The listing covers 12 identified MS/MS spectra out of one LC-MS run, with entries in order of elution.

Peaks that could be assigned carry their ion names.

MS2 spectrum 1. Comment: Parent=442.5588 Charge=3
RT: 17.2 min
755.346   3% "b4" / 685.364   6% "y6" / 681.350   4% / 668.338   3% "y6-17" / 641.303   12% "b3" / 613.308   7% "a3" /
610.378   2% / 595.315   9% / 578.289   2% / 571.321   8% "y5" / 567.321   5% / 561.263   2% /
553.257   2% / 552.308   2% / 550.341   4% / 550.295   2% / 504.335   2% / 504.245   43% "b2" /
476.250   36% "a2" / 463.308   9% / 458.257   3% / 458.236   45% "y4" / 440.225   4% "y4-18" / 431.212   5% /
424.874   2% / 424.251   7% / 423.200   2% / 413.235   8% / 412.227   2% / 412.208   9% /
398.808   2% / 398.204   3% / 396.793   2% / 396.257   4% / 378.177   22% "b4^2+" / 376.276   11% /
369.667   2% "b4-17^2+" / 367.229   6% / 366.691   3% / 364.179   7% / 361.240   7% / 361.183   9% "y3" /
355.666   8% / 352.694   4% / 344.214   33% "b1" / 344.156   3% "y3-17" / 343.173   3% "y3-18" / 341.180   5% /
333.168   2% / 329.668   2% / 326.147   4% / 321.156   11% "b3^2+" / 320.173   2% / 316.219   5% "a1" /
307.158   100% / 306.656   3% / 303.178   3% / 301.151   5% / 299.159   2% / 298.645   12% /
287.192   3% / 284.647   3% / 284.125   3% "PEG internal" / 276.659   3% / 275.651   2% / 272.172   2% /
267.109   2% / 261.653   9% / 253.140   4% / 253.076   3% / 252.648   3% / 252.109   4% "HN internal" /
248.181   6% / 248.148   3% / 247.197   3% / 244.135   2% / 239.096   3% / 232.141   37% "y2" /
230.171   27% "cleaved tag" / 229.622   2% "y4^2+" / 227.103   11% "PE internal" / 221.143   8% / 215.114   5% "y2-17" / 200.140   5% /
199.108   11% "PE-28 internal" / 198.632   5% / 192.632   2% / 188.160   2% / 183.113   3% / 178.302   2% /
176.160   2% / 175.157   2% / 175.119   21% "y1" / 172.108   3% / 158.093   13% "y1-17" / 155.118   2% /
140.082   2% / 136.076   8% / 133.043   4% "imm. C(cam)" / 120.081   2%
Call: (tmt)-NC(cam)HNLPEGR (0.99)
Share of listed intensity explained: 51%
Bonds covered: 8 of 8
Source protein: Scrapie-responsive protein 1 (Scrg1, O88745)

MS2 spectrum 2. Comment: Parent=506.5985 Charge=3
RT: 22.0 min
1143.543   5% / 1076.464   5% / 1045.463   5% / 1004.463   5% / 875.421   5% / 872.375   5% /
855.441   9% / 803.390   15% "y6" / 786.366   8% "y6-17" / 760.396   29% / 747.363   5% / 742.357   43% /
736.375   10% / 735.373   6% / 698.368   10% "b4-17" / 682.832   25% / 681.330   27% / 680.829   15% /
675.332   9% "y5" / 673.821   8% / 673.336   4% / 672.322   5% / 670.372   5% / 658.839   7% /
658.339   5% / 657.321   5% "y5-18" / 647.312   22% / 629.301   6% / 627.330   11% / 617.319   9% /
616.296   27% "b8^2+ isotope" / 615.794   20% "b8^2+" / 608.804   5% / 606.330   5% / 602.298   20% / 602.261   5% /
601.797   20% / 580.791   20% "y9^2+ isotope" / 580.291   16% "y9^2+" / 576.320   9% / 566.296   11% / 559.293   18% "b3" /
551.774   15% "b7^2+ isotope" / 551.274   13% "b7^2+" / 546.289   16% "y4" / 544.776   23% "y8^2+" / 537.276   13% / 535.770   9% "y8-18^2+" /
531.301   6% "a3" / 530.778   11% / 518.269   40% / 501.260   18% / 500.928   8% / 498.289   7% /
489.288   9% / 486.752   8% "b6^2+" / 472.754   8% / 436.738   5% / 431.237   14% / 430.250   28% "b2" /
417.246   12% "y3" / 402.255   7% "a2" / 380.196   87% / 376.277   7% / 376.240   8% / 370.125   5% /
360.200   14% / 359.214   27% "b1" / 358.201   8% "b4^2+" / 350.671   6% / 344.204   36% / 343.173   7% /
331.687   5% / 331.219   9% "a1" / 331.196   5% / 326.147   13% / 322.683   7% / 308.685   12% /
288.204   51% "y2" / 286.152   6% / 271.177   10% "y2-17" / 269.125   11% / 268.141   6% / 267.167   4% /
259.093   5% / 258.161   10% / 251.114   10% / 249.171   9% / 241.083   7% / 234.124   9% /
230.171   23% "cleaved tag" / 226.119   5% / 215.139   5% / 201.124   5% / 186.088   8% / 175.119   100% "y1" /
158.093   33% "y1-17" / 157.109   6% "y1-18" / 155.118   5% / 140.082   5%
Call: (tmt)-EAERQEEELR (0.99)
Share of listed intensity explained: 41%
Bonds covered: 9 of 9
Source protein: Capping protein-inhibiting regulator of actin dynamics (Cracd, Q5PR69)
Apparently also in the isolation window: (tmt)-EREDLESAGQR, 3+, precursor 506.93. Ions: y3 360.20, y4 431.24, y5 518.27, y6 647.31, y7 760.40, y8 875.42, y9 1004.46

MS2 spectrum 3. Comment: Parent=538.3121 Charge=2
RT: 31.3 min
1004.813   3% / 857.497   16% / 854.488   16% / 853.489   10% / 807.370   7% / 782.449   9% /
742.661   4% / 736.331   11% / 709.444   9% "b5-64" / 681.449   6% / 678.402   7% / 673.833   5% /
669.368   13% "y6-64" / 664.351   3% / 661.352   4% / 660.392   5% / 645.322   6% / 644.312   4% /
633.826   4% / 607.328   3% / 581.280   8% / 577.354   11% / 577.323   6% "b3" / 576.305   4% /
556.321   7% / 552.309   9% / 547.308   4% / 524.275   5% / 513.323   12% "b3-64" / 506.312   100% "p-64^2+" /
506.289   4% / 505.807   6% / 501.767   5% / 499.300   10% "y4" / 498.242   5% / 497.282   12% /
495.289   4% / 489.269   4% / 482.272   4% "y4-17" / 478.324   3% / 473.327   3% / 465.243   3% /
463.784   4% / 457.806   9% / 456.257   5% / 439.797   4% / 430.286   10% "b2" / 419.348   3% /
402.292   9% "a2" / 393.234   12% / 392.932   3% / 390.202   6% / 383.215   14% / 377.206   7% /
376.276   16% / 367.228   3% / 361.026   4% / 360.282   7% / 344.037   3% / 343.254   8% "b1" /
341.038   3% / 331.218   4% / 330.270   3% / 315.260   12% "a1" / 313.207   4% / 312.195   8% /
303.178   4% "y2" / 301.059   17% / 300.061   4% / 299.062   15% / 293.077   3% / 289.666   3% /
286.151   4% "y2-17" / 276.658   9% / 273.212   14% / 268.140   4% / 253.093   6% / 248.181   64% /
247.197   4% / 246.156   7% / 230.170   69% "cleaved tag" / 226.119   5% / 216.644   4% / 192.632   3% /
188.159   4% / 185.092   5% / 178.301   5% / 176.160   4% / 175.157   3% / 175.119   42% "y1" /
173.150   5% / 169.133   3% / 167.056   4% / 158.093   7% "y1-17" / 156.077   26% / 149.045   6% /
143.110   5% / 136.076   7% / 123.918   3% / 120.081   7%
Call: (tmt)-LSM(ox)PVQR (0.90)
Share of listed intensity explained: 35%
Bonds covered: 5 of 6
Source protein: E3 ubiquitin-protein ligase HECW1 (Hecw1, Q8K4P8)

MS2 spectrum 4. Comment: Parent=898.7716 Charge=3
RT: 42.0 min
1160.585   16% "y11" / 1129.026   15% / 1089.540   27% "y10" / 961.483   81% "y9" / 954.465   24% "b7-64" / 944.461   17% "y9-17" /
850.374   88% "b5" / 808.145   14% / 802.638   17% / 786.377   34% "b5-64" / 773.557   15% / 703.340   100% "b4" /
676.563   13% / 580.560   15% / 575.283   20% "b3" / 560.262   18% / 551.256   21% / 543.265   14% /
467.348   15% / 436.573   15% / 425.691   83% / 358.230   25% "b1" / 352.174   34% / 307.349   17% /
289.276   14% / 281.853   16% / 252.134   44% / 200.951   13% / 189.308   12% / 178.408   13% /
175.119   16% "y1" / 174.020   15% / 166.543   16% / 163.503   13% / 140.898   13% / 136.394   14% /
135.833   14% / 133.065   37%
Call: (tmt)-QC(cam)GQM(ox)PATATTAAAQPPTAHGPER (0.90)
Share of listed intensity explained: 45%
Bonds covered: 8 of 23
Source protein: BAG family molecular chaperone regulator 3 (Bag3, Q9JLV1)

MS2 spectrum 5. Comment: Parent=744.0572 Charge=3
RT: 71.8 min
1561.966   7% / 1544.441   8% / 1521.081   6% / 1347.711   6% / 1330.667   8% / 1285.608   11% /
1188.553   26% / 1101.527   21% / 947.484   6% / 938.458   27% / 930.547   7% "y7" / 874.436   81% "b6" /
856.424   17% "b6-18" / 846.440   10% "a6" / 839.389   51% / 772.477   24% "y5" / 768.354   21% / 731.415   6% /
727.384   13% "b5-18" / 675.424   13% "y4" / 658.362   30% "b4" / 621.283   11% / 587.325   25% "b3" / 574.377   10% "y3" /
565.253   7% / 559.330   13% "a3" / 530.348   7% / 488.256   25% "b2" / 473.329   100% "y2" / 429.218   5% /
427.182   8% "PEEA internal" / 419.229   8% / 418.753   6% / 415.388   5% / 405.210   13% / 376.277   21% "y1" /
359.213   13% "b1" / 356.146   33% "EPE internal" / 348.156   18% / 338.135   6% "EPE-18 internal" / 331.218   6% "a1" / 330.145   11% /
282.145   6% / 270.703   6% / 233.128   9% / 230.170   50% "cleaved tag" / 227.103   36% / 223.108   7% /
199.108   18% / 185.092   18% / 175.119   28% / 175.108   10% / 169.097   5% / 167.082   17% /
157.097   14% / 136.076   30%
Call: (tmt)-EEVASEPEEAASPTTPK(tmt) (0.99)
Share of listed intensity explained: 50%
Bonds covered: 11 of 16
Source protein: Nucleolar protein 56 (Nop56, Q9D6Z1)

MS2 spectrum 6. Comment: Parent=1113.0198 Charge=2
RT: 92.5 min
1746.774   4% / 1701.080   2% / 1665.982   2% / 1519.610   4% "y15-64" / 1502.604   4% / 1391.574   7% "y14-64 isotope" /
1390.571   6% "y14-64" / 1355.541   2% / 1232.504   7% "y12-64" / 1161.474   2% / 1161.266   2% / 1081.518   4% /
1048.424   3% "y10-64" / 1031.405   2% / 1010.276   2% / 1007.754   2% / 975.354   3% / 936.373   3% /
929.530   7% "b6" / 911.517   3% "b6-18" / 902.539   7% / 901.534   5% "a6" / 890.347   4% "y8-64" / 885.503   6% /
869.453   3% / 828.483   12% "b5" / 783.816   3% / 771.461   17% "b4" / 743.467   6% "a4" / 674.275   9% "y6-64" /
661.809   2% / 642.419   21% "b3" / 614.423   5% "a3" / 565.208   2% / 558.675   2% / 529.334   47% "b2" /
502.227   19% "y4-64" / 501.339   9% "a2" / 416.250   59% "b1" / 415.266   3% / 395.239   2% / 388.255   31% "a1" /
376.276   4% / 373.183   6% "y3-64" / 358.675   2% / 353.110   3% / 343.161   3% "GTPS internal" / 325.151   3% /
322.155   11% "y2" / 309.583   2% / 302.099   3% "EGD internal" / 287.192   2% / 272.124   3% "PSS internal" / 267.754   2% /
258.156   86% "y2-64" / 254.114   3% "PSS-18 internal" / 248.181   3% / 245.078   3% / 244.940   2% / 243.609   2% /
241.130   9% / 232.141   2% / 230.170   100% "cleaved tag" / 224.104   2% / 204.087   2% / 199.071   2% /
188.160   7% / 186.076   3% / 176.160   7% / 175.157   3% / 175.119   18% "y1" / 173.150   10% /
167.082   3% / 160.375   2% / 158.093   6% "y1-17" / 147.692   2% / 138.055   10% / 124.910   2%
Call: (tmt)-WLLEGTPSSASEGDEDM(ox)R (0.90)
Share of listed intensity explained: 76%
Bonds covered: 8 of 17
Source protein: Paralemmin-1 (Palm, Q9Z0P4)

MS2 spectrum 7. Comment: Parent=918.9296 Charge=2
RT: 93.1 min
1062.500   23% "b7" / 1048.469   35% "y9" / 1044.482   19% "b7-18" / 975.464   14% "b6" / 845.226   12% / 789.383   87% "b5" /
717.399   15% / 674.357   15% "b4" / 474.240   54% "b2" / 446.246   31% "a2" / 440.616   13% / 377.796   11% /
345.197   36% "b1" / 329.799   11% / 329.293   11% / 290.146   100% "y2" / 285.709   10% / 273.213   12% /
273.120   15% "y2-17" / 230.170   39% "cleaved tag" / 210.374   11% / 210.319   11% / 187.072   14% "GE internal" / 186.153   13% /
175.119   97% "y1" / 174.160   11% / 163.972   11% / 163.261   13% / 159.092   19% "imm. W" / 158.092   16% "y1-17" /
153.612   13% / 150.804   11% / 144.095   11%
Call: (tmt)-DELSDWSLAGEDDR (0.99)
Share of listed intensity explained: 76%
Bonds covered: 8 of 13
Source protein: RNA-binding protein FXR1 (Fxr1, Q61584)

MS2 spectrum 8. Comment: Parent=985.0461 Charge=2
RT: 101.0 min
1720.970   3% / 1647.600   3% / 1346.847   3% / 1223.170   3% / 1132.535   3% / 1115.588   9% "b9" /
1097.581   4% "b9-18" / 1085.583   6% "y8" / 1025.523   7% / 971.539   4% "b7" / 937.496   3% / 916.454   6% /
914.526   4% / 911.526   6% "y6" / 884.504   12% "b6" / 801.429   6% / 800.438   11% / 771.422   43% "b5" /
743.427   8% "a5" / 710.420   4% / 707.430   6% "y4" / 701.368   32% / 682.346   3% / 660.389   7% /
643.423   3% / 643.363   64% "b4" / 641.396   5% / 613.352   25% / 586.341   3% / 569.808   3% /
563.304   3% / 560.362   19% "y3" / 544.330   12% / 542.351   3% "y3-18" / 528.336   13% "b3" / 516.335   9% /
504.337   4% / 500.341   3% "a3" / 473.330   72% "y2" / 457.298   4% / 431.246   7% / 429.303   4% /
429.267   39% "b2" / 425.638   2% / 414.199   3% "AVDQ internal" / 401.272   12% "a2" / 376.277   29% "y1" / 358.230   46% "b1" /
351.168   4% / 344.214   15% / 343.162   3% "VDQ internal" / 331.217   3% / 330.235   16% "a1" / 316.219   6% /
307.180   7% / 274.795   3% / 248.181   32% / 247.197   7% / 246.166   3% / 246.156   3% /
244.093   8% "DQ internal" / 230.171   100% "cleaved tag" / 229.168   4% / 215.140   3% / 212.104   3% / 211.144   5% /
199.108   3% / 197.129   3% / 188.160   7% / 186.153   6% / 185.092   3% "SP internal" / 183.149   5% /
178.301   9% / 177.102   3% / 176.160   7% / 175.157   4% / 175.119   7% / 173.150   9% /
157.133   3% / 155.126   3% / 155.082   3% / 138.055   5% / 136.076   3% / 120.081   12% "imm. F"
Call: (tmt)-QAVDQISSGFFSPK(tmt) (0.99)
Share of listed intensity explained: 60%
Bonds covered: 13 of 13
Source protein: Glycogen phosphorylase, brain form (Pygb, Q8CI94)

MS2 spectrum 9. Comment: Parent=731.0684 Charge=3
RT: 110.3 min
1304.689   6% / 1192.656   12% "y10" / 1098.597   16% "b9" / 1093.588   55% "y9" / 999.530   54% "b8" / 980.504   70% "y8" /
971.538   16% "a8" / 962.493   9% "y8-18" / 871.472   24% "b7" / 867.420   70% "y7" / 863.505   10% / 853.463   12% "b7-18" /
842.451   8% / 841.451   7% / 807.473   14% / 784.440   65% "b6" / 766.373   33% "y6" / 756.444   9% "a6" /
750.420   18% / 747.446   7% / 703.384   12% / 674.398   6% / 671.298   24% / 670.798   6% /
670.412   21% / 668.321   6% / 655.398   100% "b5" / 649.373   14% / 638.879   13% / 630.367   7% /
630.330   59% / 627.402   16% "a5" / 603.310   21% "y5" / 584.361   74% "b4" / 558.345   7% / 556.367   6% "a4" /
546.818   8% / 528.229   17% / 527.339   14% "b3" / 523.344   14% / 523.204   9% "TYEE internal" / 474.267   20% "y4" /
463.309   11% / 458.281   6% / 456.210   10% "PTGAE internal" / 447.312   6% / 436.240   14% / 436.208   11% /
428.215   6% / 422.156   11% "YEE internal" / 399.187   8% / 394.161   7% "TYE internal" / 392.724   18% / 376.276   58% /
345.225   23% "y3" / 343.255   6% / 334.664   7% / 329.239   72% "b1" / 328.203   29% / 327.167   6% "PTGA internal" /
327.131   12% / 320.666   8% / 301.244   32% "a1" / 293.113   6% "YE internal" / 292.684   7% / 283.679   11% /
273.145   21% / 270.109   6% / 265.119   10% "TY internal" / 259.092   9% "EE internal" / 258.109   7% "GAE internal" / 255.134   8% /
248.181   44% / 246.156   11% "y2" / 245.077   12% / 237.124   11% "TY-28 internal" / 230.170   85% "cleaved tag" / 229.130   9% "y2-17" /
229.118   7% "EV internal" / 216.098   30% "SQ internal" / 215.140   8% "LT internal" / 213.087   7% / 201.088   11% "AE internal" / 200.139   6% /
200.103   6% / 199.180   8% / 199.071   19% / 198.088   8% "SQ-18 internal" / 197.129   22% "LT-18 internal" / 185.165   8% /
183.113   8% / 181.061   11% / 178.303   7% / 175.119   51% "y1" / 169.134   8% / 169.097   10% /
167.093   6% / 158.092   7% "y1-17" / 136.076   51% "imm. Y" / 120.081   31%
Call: (tmt)-VPTGAESQVLLTYEEVAR (0.99)
Share of listed intensity explained: 62%
Bonds covered: 16 of 17
Source protein: MAGUK p55 subfamily member 3 (Mpp3, O88910)

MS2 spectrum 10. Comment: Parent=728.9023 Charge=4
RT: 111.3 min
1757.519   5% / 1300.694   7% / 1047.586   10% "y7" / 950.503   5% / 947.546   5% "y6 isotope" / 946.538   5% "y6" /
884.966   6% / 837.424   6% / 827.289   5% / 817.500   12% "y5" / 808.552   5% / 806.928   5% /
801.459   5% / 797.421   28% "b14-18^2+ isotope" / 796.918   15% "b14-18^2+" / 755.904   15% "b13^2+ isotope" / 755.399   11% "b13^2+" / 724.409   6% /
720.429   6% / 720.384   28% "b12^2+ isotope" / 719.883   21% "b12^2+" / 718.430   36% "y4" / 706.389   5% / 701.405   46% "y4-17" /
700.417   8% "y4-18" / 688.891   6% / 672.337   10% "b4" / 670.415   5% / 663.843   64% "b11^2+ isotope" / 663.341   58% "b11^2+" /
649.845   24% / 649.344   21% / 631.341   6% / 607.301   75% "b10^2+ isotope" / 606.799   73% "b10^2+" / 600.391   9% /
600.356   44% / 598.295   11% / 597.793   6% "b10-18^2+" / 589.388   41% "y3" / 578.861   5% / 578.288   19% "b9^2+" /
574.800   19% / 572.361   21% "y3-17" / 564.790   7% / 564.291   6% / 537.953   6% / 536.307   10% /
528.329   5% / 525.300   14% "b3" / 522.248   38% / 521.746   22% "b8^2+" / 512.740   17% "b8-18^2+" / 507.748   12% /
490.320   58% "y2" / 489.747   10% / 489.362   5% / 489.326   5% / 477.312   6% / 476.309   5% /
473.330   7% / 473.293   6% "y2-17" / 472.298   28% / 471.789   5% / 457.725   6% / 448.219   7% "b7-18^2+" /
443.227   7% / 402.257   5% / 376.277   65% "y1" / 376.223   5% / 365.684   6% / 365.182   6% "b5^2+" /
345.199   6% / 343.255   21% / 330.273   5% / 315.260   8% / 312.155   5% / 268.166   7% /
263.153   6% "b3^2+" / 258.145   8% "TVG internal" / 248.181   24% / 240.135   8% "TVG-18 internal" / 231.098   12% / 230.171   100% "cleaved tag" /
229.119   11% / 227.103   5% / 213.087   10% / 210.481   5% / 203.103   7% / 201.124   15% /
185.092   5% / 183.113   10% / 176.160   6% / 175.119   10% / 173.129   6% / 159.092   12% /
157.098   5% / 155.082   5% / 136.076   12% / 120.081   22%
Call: (tmt)-GTHM(ox)GPSEIGLLATVGVTEVEVNK(tmt) (0.99)
Share of listed intensity explained: 59%
Bonds covered: 16 of 23
Source protein: Gephyrin (Gphn, Q8BUV3)

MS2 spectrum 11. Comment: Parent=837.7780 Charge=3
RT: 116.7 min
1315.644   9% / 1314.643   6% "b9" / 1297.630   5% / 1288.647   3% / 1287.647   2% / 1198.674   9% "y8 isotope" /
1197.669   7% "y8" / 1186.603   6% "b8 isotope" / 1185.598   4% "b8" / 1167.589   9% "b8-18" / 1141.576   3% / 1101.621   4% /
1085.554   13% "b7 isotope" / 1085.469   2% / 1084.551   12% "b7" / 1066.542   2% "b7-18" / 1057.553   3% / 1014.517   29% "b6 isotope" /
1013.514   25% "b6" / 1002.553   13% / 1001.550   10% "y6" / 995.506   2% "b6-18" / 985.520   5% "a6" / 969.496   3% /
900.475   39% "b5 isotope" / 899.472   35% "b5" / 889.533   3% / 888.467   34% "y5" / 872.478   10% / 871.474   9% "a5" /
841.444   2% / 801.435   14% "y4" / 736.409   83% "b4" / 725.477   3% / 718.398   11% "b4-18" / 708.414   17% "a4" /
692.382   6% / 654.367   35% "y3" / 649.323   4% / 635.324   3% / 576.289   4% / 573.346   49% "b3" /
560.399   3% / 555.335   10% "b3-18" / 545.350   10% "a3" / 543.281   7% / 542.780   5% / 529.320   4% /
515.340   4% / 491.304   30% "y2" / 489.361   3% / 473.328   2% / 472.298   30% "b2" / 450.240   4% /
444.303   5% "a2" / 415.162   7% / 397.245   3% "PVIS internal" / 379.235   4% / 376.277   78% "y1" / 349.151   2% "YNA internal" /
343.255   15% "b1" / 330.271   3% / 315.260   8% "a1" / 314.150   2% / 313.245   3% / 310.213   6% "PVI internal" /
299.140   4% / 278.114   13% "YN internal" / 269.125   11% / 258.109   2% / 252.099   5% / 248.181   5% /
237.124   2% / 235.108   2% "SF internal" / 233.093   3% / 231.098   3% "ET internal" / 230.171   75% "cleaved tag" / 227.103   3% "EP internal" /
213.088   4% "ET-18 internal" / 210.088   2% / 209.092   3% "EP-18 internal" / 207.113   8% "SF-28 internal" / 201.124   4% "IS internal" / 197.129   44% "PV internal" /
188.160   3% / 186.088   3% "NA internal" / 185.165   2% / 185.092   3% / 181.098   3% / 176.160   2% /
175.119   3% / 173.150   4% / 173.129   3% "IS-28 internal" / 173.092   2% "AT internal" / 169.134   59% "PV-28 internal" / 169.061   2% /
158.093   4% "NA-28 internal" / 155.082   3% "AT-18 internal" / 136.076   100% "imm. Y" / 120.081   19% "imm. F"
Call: (tmt)-LETYYNATEPVISFYDK(tmt) (0.99)
Share of listed intensity explained: 84%
Bonds covered: 15 of 16
Source protein: Adenylate kinase isoenzyme 1 (Ak1, Q9R0Y5)

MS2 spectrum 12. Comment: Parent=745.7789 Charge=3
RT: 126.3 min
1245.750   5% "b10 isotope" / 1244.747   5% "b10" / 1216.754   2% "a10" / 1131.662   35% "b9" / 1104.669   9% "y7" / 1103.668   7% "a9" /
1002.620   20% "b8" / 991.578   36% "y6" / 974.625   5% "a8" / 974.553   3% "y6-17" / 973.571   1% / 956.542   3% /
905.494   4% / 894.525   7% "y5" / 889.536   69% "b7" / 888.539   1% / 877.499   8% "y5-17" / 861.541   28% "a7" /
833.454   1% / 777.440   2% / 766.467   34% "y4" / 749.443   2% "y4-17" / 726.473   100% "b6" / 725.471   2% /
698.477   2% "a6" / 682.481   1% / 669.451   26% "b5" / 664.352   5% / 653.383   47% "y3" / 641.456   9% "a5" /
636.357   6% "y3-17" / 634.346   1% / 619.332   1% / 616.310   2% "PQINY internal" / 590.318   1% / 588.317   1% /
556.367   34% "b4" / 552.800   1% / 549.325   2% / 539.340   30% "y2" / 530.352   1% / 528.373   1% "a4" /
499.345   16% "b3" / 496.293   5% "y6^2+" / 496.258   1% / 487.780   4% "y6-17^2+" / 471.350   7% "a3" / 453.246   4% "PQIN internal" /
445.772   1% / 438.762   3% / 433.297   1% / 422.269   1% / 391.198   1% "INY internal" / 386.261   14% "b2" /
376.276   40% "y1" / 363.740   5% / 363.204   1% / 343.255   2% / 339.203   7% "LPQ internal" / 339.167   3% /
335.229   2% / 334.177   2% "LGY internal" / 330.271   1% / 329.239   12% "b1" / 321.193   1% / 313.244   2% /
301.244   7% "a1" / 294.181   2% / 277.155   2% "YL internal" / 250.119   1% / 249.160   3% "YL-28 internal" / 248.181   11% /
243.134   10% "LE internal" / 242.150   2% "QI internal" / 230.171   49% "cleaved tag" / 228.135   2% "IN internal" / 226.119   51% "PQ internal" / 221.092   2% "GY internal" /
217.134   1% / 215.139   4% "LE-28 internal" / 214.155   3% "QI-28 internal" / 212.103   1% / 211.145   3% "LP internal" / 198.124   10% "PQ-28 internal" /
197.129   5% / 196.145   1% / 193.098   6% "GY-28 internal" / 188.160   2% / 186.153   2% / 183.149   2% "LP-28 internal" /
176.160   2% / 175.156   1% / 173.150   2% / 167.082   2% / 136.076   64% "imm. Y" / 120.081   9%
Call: (tmt)-VGLGLGYLELPQINYK(tmt) (0.99)
Share of listed intensity explained: 90%
Bonds covered: 15 of 15
Source protein: Protein flightless-1 homolog (Flii, Q9JJ28)

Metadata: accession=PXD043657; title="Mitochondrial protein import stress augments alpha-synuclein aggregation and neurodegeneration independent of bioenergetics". organism=Mus musculus. Mouse model of Parkinson disease expressing A53T alpha-synuclein was compared with the same model carrying a mild mitochondrial protein import clogger (Ant1 mutant). Detergent-insoluble fractions of spinal cord were analysed by TMT proteomics to find co-aggregating mitochondrial proteins. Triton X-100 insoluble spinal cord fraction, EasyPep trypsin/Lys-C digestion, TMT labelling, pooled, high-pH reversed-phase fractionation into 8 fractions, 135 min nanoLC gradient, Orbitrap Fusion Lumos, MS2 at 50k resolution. Experimental condition: material: spinal cord, Triton X-100 insoluble fraction; extract: 0.5% Triton X-100 insoluble fraction. Proteins were digested with trypsin. Instrument of acquisition: Orbitrap Fusion Lumos.